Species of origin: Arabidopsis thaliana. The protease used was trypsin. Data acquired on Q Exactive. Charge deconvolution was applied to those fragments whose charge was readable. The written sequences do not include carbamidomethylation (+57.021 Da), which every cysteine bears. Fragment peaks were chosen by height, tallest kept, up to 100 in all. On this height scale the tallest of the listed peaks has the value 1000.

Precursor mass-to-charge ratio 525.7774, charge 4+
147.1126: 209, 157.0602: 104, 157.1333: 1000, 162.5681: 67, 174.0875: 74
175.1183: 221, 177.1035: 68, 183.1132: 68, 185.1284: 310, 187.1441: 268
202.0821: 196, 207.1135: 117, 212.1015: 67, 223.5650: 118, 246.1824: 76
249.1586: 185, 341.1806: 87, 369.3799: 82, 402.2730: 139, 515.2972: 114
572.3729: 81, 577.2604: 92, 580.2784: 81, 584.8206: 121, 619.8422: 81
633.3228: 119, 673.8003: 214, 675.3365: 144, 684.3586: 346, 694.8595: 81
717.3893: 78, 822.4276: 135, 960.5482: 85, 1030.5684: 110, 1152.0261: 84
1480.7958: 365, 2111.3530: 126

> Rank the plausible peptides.
- AINSAYIEAHSAYHGIGVVK | 99%

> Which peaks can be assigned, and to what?
147.11 y1, 157.13 a2, 174.09 internal NS-28, 185.13 b2, 202.08 internal NS, 246.18 y2, 402.27 y4, 572.37 y6, 619.84 y12^2+, 684.36 y13^2+, 822.43 y15^2+, 1030.57 y10, 1480.80 y14